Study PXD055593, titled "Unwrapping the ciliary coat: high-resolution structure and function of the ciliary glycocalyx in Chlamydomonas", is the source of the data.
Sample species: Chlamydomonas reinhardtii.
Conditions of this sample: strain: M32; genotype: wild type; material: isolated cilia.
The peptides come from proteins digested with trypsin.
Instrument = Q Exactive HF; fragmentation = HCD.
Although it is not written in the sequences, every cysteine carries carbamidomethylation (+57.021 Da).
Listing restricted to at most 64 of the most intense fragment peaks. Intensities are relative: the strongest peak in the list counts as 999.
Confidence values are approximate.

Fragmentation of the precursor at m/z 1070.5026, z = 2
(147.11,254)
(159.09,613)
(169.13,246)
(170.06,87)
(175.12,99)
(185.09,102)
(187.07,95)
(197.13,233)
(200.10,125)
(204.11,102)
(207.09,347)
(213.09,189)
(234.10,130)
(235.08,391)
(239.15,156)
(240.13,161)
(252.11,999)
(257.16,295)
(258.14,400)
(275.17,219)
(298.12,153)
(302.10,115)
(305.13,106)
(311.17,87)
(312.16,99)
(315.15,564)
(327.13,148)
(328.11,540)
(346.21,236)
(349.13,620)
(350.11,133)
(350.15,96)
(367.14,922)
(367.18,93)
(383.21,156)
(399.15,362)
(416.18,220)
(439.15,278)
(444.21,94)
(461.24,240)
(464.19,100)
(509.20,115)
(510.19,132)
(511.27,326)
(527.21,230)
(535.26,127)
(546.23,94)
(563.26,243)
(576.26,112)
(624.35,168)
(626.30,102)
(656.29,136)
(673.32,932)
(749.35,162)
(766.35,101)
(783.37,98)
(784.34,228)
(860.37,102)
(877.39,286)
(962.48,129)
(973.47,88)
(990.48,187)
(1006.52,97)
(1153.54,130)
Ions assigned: 147.11 [y1]; 275.17 [y2]; 346.21 [y3]; 461.24 [y4]; 576.26 [y5]; 673.32 [y6]; 252.11 [b2]; 367.14 [b3]; 464.19 [b4]; 563.26 [b5]; 749.35 [b6]; 877.39 [b7]; 990.48 [b8]; 1153.54 [b9]; 257.16 [y2-H2O]; 258.14 [y2-NH3]; 444.21 [y4-NH3]; 656.29 [y6-NH3]; 783.37 [y7-H2O]; 784.34 [y7-NH3]; 234.10 [b2-H2O]; 235.08 [b2-NH3]; 349.13 [b3-H2O]; 350.11 [b3-NH3]; 546.23 [b5-NH3]; 860.37 [b7-NH3]; 973.47 [b8-NH3]; 535.26 [a5]; 962.48 [a8]; 169.13 [internal PV-CO]; 185.09 [internal DP-CO]; 187.07 [internal DA]; 197.13 [internal PV]; 200.10 [internal AQ]; 213.09 [internal DP]; 302.10 [internal DDA]; 312.16 [internal DPV]; 315.15 [internal WQ]; 327.13 [internal NDP]; 328.11 [internal PDD]; 350.15 [internal YW]; 383.21 [internal PVW]; 399.15 [internal PDDA]; 511.27 [internal PVWQ]; 527.21 [internal PDDAQ]; 624.35 [internal PVWQI]; 159.09 [imm(W)]
Best candidate: HNDPVWQIYWQPDDAQK [99%]
Mods: none
Elemental formula: C98H134N26O29
Theoretical neutral mass: 2138.9810 Da
Error: +4.5 ppm
Cleavages seen: 14 of 16
Organism: Chlamydomonas reinhardtii
Measured neutral mass: 2138.991 Da